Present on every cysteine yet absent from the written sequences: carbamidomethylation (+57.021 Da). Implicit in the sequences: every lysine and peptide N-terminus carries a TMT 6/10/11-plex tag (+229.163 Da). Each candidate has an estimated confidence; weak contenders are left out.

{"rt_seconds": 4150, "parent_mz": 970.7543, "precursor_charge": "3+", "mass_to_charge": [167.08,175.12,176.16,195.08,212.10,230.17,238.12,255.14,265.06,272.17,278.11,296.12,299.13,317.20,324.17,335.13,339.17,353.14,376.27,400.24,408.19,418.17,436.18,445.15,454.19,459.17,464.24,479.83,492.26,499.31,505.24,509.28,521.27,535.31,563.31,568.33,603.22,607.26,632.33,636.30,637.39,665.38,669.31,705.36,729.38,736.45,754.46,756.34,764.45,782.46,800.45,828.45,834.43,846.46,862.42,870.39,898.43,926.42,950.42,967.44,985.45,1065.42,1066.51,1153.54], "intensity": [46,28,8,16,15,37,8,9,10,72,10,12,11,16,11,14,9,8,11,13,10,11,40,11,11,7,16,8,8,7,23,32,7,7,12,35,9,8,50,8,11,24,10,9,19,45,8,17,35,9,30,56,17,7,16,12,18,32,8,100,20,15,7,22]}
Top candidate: SM(+15.99)VS(+79.97)PVPS(+79.97)PTGTISVPNSCPAS(+79.97)PR
Match confidence: fair, 70%
Also possible: SM(+15.99)VS(+79.97)PVPSPTGT(+79.97)ISVPNSCPAS(+79.97)PR [speculative, 10%]; SM(+15.99)VS(+79.97)PVPSPT(+79.97)GTISVPNSCPAS(+79.97)PR [speculative, 10%]
The peaks do not settle the modification site.
Source protein: Forkhead box protein K1 (FOXK1, P85037)
Location: 236-259
Species: Homo sapiens
Ion assignments (first sequence): {"y9-H3PO4": 967.44, "y2": 272.17, "b6-H3PO4": 828.45, "b4-H3PO4": 632.33, "intact tag": 230.17, "y5-H3PO4": 509.28, "b6": 926.42, "y1": 175.12, "y11-H3PO4": 1153.54, "b5-H3PO4": 729.38, "a6": 898.43, "y7-H3PO4": 756.34, "b1": 317.20, "b6-CH4SO": 862.42, "b2": 464.24, "internal PN": 212.10, "y9": 1065.42, "b2-CH4SO": 400.24, "y8-H3PO4": 870.39, "b3": 563.31, "internal PNS": 299.13, "internal S(+79.97)P": 265.06, "y6-H3PO4": 669.31, "y2-NH3": 255.14, "y5": 607.26, "y10-H3PO4": 1066.51, "a3": 535.31, "internal PNSC": 459.17, "b3-CH4SO": 499.31}

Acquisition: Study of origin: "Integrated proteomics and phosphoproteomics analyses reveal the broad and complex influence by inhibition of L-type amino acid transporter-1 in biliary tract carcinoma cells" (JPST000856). Species of origin: Homo sapiens. The proteins underwent trypsin digestion. For these measurements the instrument was Q Exactive.